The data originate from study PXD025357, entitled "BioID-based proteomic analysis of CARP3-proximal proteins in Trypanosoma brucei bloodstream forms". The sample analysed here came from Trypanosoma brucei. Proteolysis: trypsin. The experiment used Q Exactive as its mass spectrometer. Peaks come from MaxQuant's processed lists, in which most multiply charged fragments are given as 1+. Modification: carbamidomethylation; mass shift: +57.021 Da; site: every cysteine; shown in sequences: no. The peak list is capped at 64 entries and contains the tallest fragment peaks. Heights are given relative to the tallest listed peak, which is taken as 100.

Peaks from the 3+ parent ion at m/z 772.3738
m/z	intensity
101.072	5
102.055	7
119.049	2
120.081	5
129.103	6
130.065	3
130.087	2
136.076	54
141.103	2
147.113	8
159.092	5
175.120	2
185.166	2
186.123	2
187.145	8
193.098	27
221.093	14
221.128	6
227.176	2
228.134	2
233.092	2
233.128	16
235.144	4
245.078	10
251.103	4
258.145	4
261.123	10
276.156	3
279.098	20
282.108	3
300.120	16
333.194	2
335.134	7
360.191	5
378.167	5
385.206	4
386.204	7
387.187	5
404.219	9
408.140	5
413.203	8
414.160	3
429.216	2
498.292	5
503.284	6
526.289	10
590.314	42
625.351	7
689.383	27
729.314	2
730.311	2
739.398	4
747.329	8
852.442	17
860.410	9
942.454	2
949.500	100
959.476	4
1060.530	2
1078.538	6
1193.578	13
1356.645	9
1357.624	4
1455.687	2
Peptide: GYNPSDLLVYDEPYVSVQEK
Assignment confidence: 0.99
Modifications: none | Formula: C105H155N23O36 | Intensity explained: 89% | Cleavages seen: 16 of 19 | Protein match: Flagellum targeting protein kharon1 (Tb10.6k15.1500, Q38A80)
Interpreted peaks: 101.072 (imm. Q), 102.055 (imm. E), 129.103 (y1-H2O), 130.087 (y1-NH3), 136.076 (imm. Y), 147.113 (y1), 193.098 (a2), 221.093 (b2), 227.176 (int. LL), 228.134 (int. VQ), 233.128 (int. PY-CO), 245.078 (int. DE), 251.103 (int. YD-CO), 258.145 (y2-H2O), 261.123 (int. PY), 276.156 (y2), 279.098 (int. YD), 282.108 (int. PSD-H2O), 300.120 (int. PSD), 335.134 (b3), 360.191 (int. PYV), 378.167 (int. VYD), 386.204 (y3-H2O), 387.187 (y3-NH3), 404.219 (y3), 408.140 (int. YDE), 413.203 (int. PSDL), 414.160 (int. NPSD), 503.284 (y4), 526.289 (int. PSDLL), 590.314 (y5), 625.351 (int. PSDLLV), 689.383 (y6), 729.314 (b7-H2O), 730.311 (b7-NH3), 747.329 (b7), 852.442 (y7), 860.410 (b8), 942.454 (y16 2+), 949.500 (y8), 959.476 (b9), 1060.530 (y9-H2O), 1078.538 (y9), 1193.578 (y10), 1356.645 (y11), 1455.687 (y12)